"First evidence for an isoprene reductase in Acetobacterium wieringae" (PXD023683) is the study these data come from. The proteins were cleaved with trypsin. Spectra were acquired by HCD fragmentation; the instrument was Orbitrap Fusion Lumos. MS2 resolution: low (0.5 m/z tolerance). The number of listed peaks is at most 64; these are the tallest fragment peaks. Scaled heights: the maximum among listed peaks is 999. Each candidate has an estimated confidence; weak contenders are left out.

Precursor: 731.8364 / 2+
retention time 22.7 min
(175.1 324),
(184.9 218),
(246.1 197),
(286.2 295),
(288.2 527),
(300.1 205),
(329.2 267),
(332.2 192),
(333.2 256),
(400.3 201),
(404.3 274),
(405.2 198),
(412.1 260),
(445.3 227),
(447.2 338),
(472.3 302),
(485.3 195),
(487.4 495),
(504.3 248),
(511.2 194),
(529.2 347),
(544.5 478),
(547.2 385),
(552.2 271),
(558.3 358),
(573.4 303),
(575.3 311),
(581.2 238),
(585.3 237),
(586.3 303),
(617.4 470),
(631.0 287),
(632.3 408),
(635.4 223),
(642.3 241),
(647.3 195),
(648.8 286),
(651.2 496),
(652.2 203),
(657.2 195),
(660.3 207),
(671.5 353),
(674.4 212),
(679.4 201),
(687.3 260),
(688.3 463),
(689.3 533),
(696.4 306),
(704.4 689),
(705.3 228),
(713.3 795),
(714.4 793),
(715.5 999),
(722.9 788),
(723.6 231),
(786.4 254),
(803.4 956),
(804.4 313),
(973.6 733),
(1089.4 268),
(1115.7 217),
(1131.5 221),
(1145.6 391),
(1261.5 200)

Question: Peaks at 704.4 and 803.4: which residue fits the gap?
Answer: Here the gap is 99.0, a match for valine (V) with its residue mass of 99.1.

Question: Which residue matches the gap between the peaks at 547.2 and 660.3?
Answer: The residue matching the gap of 113.1 is leucine or isoleucine (L/I), residue mass 113.1.

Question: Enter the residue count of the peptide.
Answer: Its length is 14 residues.

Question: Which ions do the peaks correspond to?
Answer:
332.2	y3
447.2	y4
575.3	y5
704.4	y6
803.4	y7
973.6	y9
487.4	y9 2+
1145.6	y11
573.4	y11 2+
631.0	y12 2+
674.4	y13 2+
547.2	b6
660.3	b7
1131.5	b11
687.3	y6-NH3
786.4	y7-NH3
300.1	b3-H2O
529.2	b6-H2O
642.3	b7-H2O
175.1	a2
722.9	precursor-H2O 2+
705.3	y6 isotope
804.4	y7 isotope

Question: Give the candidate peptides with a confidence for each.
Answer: DSDGDGIVEKDGQK
Chance of being right: 0.99